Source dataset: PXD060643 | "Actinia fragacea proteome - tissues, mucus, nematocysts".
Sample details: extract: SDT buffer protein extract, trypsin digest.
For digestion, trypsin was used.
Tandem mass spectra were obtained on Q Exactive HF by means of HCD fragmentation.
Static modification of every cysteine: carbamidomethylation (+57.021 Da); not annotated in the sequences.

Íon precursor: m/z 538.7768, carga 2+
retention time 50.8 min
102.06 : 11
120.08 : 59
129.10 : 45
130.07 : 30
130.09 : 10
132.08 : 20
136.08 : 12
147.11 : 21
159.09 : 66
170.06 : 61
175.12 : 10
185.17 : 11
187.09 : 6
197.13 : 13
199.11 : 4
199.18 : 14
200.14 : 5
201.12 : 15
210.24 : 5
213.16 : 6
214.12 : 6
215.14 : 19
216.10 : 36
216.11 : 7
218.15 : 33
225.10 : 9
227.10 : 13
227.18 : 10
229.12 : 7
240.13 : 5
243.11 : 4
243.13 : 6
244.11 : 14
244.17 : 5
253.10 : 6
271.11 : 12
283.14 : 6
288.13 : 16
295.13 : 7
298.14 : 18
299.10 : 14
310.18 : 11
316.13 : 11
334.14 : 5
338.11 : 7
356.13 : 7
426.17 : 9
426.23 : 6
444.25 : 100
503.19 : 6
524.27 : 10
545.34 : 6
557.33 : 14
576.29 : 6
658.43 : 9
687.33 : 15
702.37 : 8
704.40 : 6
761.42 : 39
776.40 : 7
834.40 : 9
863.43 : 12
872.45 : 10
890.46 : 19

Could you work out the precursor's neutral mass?
1075.539 Da, i.e. (m/z − 1.00728) × 2.

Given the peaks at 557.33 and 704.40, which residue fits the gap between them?
The gap equals 147.07 and corresponds to phenylalanine (F), which has a residue mass of 147.07.

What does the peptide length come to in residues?
It contains 9 residues.

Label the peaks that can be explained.
102.06 is imm E, 120.08 is imm F, 129.10 is y1-H2O, 130.09 is y1-NH3, 147.11 is y1, 159.09 is imm W, 199.11 is int. PE-CO, 200.14 is y2-H2O, 201.12 is y2-NH3, 218.15 is y2, 227.10 is int. PE, 288.13 is a2, 298.14 is int. PEA, 316.13 is b2, 334.14 is int. EGF, 426.23 is y4-H2O, 444.25 is y4, 557.33 is y5, 704.40 is y6, 761.42 is y7, 872.45 is y8-H2O, 890.46 is y8

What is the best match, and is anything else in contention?
  WEGFLPEAK, secure

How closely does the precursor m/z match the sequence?
From the calculated m/z, 538.7742, an error of +4.8 ppm follows.

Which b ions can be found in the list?
b2.

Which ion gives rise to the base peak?
Peak at m/z 444.25, assigned y4: the last 4 residues (PEAK), charge 1+.

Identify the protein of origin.
Sorting nexin-2 (LOC116297462, A0A6P8IA27, Actinia tenebrosa), residues 482 to 490.